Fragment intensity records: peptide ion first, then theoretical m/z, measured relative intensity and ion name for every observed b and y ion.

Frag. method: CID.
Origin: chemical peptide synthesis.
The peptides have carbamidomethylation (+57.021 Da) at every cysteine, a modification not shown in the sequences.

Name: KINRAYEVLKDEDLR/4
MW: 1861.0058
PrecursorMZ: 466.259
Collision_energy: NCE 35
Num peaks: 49
171.448 1 b4+++
175.119 3 y1+
195.127 1 b5+++
202.119 1 y3++
242.186 1 b2+
256.669 1 b4++
259.136 1 y6+++
266.640 1 y4++
288.203 93 y2+
292.187 1 b5++
292.496 1 b7+++
324.153 3 y5++
325.519 1 b8+++
329.854 1 y8+++
363.213 1 b9+++
372.868 1 y9+++
373.719 1 b6++
388.201 3 y6++
403.230 7 y3+
427.222 1 y10+++
444.743 11 y7++
487.775 6 b8++
494.277 8 y8++
502.935 1 y12+++
512.330 1 b4+
525.611 100 b13+++
532.273 6 y4+
540.950 27 y13+++
544.317 14 b9++
558.798 2 y9++
563.305 1 b14+++
578.644 80 y14+++
583.367 1 b5+
608.364 2 b10++
640.330 2 y10++
647.299 19 y5+
665.878 1 b11++
675.849 1 y11++
746.431 1 b6+
753.899 1 y12++
775.394 4 y6+
787.912 1 b13++
844.454 1 b14++
875.473 1 b7+
888.479 1 y7+
974.542 1 b8+
987.547 1 y8+
1087.626 1 b9+
1116.589 1 y9+

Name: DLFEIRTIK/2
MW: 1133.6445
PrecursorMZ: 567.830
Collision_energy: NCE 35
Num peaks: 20
229.118 15 b2+
260.197 3 y2+
315.719 2 y5++
361.245 5 y3+
376.187 8 b3+
380.240 3 y6++
387.711 1 b6++
438.235 2 b7++
453.774 90 y7++
494.777 1 b8++
505.229 11 b4+
510.316 100 y8++
517.346 20 y4+
618.313 1 b5+
630.430 38 y5+
759.472 45 y6+
774.414 9 b6+
875.462 14 b7+
906.541 40 y7+
988.546 44 b8+

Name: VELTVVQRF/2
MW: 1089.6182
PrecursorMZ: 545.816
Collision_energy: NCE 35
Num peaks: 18
166.086 6 y1+
229.118 49 b2+
322.187 27 y2+
324.695 1 y5++
342.202 26 b3+
431.761 26 y7++
443.250 26 b4+
450.246 46 y3+
463.277 100 b8++
496.282 6 y8++
549.314 2 y4+
641.387 15 b6+
648.383 44 y5+
749.430 55 y6+
769.445 9 b7+
862.515 70 y7+
925.547 13 b8+
991.557 2 y8+

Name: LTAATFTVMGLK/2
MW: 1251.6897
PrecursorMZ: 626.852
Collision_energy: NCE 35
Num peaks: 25
215.139 18 b2+
260.197 3 y2+
286.176 5 b3+
317.218 16 y3+
357.213 19 b4+
398.225 1 y7++
448.259 22 y4+
448.749 22 y8++
458.261 13 b5+
484.268 2 y9++
519.786 8 y10++
547.327 16 y5+
570.310 11 y11++
605.329 15 b6+
648.375 39 y6+
706.377 4 b7+
795.443 81 y7+
805.445 6 b8+
896.491 91 y8+
936.486 6 b9+
967.528 41 y9+
993.507 3 b10+
1038.565 100 y10+
1106.591 8 b11+
1139.613 7 y11+

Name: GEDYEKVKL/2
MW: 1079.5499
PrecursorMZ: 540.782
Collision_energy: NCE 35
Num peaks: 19
187.071 23 b2+
244.184 1 y4++
260.197 29 y2+
302.098 28 b3+
359.265 13 y3+
390.237 19 y6++
411.187 1 b7++
447.750 100 y7++
465.162 10 b4+
475.235 37 b8++
487.360 34 y4+
512.271 11 y8++
594.204 17 b5+
616.403 31 y5+
722.299 9 b6+
779.466 32 y6+
821.368 95 b7+
894.493 43 y7+
949.463 17 b8+

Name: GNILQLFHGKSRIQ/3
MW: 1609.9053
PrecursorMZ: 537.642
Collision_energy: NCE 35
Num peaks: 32
172.072 8 b2+
208.634 1 y3++
252.150 1 y4++
260.160 3 y2+
285.156 17 b3+
316.198 4 y5++
344.709 7 y6++
398.240 12 b4+
413.238 18 y7++
416.262 5 y3+
462.259 4 b8++
486.772 42 y8++
490.769 6 b9++
503.294 16 y4+
526.298 43 b5+
543.314 6 y9++
554.817 2 b10++
598.333 26 b11++
607.344 100 y10++
631.389 6 y5+
639.382 11 b6+
663.886 93 y11++
676.383 21 b12++
688.410 8 y6+
720.428 46 y12++
732.925 61 b13++
777.449 6 y13++
786.451 2 b7+
825.469 4 y7+
923.510 2 b8+
972.537 1 y8+
980.531 1 b9+

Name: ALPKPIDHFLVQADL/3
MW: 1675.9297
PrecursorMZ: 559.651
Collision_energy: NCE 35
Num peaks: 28
185.128 1 b2+
247.129 7 y2+
254.168 2 b5++
282.181 1 b3+
318.166 3 y3+
368.224 1 b7++
410.276 1 b4+
436.753 1 b8++
446.225 5 y4+
507.329 1 b5+
510.287 2 b9++
529.269 1 y9++
545.293 2 y5+
566.829 3 b10++
616.364 13 b11++
634.338 1 y11++
658.377 1 y6+
680.393 52 b12++
715.911 50 b13++
735.440 1 b7+
746.912 7 y13++
773.425 100 b14++
803.454 1 y14++
805.445 1 y7+
872.499 1 b8+
1019.567 1 b9+
1132.651 1 b10+
1231.720 1 b11+